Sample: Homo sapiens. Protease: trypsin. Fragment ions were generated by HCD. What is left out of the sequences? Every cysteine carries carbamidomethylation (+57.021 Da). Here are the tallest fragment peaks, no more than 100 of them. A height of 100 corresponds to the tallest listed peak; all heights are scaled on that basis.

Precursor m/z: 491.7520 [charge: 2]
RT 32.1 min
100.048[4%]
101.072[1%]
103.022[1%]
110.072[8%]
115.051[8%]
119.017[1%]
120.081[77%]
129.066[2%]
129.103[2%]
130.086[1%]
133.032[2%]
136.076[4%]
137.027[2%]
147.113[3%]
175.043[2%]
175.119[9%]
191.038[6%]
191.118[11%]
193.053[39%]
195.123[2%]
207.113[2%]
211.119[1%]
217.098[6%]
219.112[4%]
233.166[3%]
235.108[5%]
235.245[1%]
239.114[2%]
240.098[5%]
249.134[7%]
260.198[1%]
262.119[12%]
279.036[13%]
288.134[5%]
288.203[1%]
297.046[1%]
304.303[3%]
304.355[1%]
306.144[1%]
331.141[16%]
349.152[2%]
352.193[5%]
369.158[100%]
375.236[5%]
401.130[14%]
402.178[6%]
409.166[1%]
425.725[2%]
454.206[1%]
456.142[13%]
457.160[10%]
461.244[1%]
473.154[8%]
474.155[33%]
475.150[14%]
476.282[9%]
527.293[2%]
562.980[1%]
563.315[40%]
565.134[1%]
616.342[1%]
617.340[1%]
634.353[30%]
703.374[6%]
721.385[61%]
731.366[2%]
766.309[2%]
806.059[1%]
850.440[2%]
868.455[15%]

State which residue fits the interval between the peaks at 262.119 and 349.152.
Gap of 87.033 observed, consistent with residue mass 87.032 for serine (S).

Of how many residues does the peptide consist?
A total of 9 residues.

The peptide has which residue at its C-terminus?
Arginine (R).

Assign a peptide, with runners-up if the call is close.
1. (+43.01)-AFSASTSLR: confident, 99%

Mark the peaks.
120.08 F immonium | 721.39 y7 | 563.32 y5 | 634.35 y6 | 331.14 b3-H2O | 868.46 y8 | 262.12 b2 | 175.12 y1 | 476.28 y4 | 115.05 b1 | 217.10 FS-H2O internal | 703.37 y7-H2O | 402.18 b4-H2O | 375.24 y3 | 288.13 FSA-H2O internal | 352.19 y7-H2O^2 | 235.11 FS internal | 207.11 FS-CO internal | 850.44 y8-H2O | 349.15 b3 | 425.73 y8-H2O^2 | 288.20 y2 | 616.34 y6-H2O | 306.14 FSA internal

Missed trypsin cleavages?
Zero missed sites.

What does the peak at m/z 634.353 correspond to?
Peak m/z 634.353 -> y6: the last 6 residues (ASTSLR), charge 1+.

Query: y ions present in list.
y1, y2, y3, y4, y5, y6, y7 and y8.

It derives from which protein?
Zinc finger protein 799 (ZNF799, Q96GE5), residues 289 to 297.